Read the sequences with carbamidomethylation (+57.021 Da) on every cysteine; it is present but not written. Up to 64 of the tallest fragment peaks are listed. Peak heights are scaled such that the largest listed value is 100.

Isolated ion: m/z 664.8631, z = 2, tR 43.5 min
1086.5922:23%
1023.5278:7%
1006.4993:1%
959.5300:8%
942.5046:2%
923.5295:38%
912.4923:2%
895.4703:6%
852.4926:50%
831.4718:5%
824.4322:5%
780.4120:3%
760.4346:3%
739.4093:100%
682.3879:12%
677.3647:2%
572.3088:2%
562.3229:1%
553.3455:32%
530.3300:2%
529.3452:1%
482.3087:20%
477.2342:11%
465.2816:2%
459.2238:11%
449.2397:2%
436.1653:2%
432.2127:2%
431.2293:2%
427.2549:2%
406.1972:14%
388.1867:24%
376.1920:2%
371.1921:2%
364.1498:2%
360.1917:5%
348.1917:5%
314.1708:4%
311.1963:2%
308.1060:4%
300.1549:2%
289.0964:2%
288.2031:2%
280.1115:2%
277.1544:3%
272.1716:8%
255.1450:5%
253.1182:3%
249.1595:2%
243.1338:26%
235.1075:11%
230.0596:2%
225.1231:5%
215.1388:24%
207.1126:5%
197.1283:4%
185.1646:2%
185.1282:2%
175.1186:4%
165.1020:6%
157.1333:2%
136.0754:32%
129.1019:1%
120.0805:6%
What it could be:
1. ELYALGEAPLPR (very strong)
Monoisotopic mass: 1327.7136 Da; Precursor error: -1.5 ppm; Cleavages seen: 9 of 11; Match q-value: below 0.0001; Observed mass: 1327.712 Da
Annotated peaks: Imm-Y = 136.0754, internal-AL-CO = 157.1333, y1 = 175.1186, internal-AL = 185.1282, internal-YA-CO = 207.1126, a2 = 215.1388, b2-H2O = 225.1231, internal-YA = 235.1075, b2 = 243.1338, internal-LY-CO = 249.1595, y2-NH3 = 255.1450, y2 = 272.1716, internal-LY = 277.1544, internal-LGE = 300.1549, internal-LYA = 348.1917, internal-ALGE = 371.1921, b3-H2O = 388.1867, b3 = 406.1972, a4 = 449.2397, b4-H2O = 459.2238, y4-NH3 = 465.2816, b4 = 477.2342, y4 = 482.3087, y5 = 553.3455, b5-H2O = 572.3088, y6 = 682.3879, y7 = 739.4093, y8 = 852.4926, y9 = 923.5295, y10 = 1086.5922
Probable second peptide in the scan: FCQAFM[Oxidation]LELR, 2+, precursor 665.82. Ions: y2 = 288.2031, b2 = 308.1060, b3 = 436.1653, y4 = 530.3300, y5 = 677.3647, y6 = 824.4322, y7 = 895.4703, y8 = 1023.5278

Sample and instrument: Sampled organism(s): Prevotella intermedia ATCC 25611 = DSM 20706. Conditions of this sample: strain: ATCC 25611. Protease for the digest: trypsin. Acquisition instrument: Orbitrap Fusion Lumos.